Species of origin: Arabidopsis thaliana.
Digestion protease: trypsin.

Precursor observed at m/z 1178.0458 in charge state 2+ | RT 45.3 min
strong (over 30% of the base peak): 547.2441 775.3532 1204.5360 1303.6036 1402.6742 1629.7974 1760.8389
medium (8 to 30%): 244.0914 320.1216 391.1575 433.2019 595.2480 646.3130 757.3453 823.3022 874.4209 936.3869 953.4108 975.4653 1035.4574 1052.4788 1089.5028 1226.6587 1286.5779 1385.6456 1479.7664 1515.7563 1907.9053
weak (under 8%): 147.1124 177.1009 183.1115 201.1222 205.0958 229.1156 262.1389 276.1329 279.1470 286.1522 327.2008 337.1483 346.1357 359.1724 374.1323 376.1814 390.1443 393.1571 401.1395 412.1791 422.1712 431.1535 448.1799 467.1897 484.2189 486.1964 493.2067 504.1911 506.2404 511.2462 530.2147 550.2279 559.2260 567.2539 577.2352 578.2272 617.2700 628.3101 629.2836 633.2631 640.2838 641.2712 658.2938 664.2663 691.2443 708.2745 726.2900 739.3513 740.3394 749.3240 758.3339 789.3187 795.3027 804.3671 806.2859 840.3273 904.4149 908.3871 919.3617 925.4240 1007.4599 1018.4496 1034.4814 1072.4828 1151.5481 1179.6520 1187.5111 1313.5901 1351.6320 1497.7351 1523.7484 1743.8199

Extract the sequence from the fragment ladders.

Converting the precursor at m/z 1178.0458 (2+) to neutral mass gives 2354.077 Da.

y series read C-terminus first; origin at water plus a proton (19.018):
y1 147.1124: +128.0946 = K
y2 262.1389: +115.0265 = D
y3 376.1814: +114.0425 = N
y4 433.2019: +57.0205 = G
y5 547.2441: +114.0422 = N
y6 646.3130: +99.0689 = V
y7 775.3532: +129.0402 = E
y8 874.4209: +99.0677 = V
y9 975.4653: +101.0444 = T
y10 1089.5028: +114.0375 = N
y11 1204.5360: +115.0332 = D
y12 1303.6036: +99.0676 = V
y13 1402.6742: +99.0706 = V
y14 1515.7563: +113.0821 = L/I
y15 1629.7974: +114.0411 = N
y16 1760.8389: +131.0415 = M
y17 1907.9053: +147.0664 = F
Beyond the last y ion, up to the whole peptide (MH+): 447.18 = a gap, left open

b-ion ladder, read starting at the N-terminus, from a single proton (1.007):
b2 205.0958: +204.0885 = possibly F + G (order not shown)
b3 320.1216: +115.0258 = D
b4 448.1799: +128.0583 = Q
b5 595.2480: +147.0681 = F
b6 726.2900: +131.0420 = M
b7 840.3273: +114.0373 = N
b8 953.4108: +113.0835 = L/I
b9 1052.4788: +99.0680 = V
b10 1151.5481: +99.0693 = V

Together the steps give <gap 204.0885>DQFMNLVVDNTVEVNGNDK, with each open stretch written as its mass. Read L as L or I.

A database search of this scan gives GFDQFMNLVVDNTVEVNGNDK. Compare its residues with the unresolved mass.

204.0885 Da is GF, whose residues add up to 204.090.
The peptide's calculated mass is 2354.085 Da.

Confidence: very strong, 99%
Interpreted peaks: {"y_1": 147.1124, "a_2": 177.1009, "int. TV-H2O": 183.1115, "int. TV": 201.1222, "b_2": 205.0958, "int. VE": 229.1156, "int. DQ": 244.0914, "y_2": 262.1389, "int. QF": 276.1329, "b_3": 320.1216, "int. NLV": 327.2008, "int. MNL": 359.1724, "y_3": 376.1814, "int. FDQ": 391.1575, "int. FMN": 393.1571, "int. NGND": 401.1395, "b_4-NH3": 431.1535, "y_4": 433.2019, "b_4": 448.1799, "int. FMNL": 506.2404, "y_5-NH3": 530.2147, "y_5": 547.2441, "a_5": 567.2539, "b_5-H2O": 577.2352, "b_5": 595.2480, "y_6-NH3": 629.2836, "y_6": 646.3130, "b_6-H2O": 708.2745, "b_6": 726.2900, "y_7-H2O": 757.3453, "y_7-NH3": 758.3339, "y_7": 775.3532, "b_7-NH3": 823.3022, "b_7": 840.3273, "y_8": 874.4209, "a_8": 925.4240, "b_8-NH3": 936.3869, "b_8": 953.4108, "y_9": 975.4653, "b_9-NH3": 1035.4574, "b_9": 1052.4788, "y_10-NH3": 1072.4828, "y_10": 1089.5028, "b_10": 1151.5481, "y_11-NH3": 1187.5111, "y_11": 1204.5360, "y_12-NH3": 1286.5779, "y_12": 1303.6036, "y_13-NH3": 1385.6456, "y_13": 1402.6742, "y_14-H2O": 1497.7351, "y_14": 1515.7563, "y_15": 1629.7974, "y_16-NH3": 1743.8199, "y_16": 1760.8389, "y_17": 1907.9053}